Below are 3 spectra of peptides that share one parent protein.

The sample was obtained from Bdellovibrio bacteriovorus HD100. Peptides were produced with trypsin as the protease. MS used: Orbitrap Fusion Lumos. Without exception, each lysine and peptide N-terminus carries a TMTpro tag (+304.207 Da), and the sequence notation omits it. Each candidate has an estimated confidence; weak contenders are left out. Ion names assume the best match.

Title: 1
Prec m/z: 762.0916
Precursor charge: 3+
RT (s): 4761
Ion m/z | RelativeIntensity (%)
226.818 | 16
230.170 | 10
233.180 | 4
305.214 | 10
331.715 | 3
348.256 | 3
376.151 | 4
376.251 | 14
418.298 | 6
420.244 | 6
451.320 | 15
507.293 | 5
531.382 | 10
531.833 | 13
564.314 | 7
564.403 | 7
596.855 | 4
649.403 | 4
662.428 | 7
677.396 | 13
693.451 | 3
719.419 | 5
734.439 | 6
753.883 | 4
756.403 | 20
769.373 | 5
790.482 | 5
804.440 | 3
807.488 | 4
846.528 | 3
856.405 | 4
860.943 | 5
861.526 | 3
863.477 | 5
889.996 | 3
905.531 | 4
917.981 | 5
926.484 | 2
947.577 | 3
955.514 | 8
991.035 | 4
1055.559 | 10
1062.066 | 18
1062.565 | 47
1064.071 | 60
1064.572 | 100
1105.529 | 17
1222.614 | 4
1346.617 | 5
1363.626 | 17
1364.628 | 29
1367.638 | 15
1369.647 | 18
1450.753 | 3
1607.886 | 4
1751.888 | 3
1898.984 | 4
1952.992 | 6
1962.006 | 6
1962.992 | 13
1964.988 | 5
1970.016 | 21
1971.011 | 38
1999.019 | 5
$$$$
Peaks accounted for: 305.214 (intact tag), 348.256 (a1), 376.251 (b1), 451.320 (y1), 507.293 (b2), 531.833 (y6++), 564.314 (b3), 564.403 (y2), 649.403 (a4), 677.396 (b4), 693.451 (y3), 804.440 (y10++), 807.488 (y4), 860.943 (b12++), 863.477 (b5), 1222.614 (b8), 1607.886 (y10)
Interpretation: AMGIWTEEVRNEIK - 0.99

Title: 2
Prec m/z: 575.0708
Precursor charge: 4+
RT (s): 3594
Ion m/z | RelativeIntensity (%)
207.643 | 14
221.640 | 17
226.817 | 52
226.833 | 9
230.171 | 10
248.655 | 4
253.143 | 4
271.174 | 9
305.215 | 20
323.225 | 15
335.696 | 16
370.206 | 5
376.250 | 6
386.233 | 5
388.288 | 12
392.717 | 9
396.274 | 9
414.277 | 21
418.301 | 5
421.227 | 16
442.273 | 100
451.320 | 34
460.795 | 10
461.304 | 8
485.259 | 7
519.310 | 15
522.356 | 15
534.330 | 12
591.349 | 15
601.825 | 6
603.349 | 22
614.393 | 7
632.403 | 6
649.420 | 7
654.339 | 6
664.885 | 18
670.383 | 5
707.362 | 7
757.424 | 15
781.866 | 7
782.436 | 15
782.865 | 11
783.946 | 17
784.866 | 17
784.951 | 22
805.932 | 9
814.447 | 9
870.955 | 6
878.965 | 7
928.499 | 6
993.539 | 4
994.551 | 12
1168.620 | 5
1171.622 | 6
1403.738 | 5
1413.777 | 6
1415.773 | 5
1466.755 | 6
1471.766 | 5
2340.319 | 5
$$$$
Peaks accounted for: 221.640 (b1++), 271.174 (b2++), 305.215 (intact tag), 335.696 (b3++), 392.717 (b4++), 396.274 (y4++), 414.277 (a1), 421.227 (b5++), 442.273 (b1), 460.795 (y5++), 485.259 (b6++), 534.330 (y6++), 591.349 (y7++), 664.885 (y8++), 670.383 (b3), 757.424 (y10++), 805.932 (y11-NH3++), 814.447 (y11++), 878.965 (y12++), 928.499 (y13++)
Interpretation: HVENGQFNFEKLAR - 0.99

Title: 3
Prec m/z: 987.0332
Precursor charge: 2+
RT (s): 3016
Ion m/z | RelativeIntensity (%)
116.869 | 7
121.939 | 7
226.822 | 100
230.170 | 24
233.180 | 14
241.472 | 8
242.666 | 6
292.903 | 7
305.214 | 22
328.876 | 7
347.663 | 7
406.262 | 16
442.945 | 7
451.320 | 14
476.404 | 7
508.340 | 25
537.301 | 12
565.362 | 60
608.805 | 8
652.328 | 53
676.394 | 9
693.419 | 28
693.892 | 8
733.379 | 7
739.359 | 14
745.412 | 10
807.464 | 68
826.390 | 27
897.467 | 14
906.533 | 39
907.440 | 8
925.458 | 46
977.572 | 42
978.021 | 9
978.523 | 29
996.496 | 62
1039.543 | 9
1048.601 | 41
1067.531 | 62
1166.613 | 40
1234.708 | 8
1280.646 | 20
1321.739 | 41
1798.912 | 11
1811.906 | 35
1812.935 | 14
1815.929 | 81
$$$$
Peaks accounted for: 305.214 (intact tag), 406.262 (b1), 451.320 (y1), 508.340 (y2), 537.301 (b2), 565.362 (y3), 652.328 (b3), 676.394 (y4-NH3), 693.419 (y4), 739.359 (b4), 807.464 (y5), 826.390 (b5), 897.467 (a6), 906.533 (y6), 907.440 (b6-H2O), 925.458 (b6), 977.572 (y7), 978.021 (p-H2O++), 978.523 (p-NH3++), 996.496 (b7), 1039.543 (a8), 1048.601 (y8), 1067.531 (b8), 1166.613 (b9), 1234.708 (y10), 1280.646 (b10), 1321.739 (y11)
Interpretation: TMDSSVAAVNQGGK - 0.99

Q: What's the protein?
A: Ribonucleoside-diphosphate reductase (nrdA, Q6MLM3).

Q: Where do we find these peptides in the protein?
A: TMDSSVAAVNQGGK (280-293), HVENGQFNFEKLAR (457-470), AMGIWTEEVRNEIK (649-662).

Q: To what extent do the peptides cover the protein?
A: covered=42; length=801 residues; coverage=5%